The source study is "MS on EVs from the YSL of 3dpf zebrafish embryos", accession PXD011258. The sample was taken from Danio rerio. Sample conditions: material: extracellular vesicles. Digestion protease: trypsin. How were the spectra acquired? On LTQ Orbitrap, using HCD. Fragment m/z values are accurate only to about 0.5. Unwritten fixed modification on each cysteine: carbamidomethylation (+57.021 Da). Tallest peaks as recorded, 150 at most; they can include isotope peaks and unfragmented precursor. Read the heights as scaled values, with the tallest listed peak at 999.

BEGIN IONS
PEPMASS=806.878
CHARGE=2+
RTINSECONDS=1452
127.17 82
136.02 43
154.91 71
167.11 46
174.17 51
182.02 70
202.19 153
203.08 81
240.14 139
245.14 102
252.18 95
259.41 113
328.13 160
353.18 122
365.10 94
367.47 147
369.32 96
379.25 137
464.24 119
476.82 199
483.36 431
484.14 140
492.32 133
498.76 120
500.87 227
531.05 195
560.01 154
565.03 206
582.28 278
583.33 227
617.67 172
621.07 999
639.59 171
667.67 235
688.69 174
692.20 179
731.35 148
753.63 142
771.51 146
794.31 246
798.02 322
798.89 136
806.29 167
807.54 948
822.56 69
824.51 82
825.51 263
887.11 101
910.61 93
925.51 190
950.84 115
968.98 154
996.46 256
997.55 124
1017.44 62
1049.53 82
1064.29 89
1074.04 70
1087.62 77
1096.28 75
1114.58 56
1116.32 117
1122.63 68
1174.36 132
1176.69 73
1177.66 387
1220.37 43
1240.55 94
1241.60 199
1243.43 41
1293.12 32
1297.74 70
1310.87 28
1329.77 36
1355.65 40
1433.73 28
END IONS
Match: NSGNPM(+15.99)ATNQVPNPR
Confidence: 0.99
PTMs: oxidation on M6
Molecular formula: C64H105N23O24S
Cleavages seen: 7 of 14
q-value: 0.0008
Protein match: Transformation/transcription domain-associated protein (trrap, A0A0R4ITC5)
Organism: Danio rerio
Observed mass: 1611.741 Da
Order not fixed by the main ion series: N1-S2, G3-N4, P5-M6, N9-Q10, P12-R15
What each peak is:
483.36: y4
582.28: y5 +V
824.51: y7 +NQ
925.51: y8 +T
996.46: y9 +A
498.76: y9^2
1240.55: y11 +PM(+15.99)
621.07: y11^2
202.19: b2 +NS
369.32: y3-NH3
771.51: b8-H2O
174.17: a2
798.02: precursor-H2O^2
997.55: y9 M+1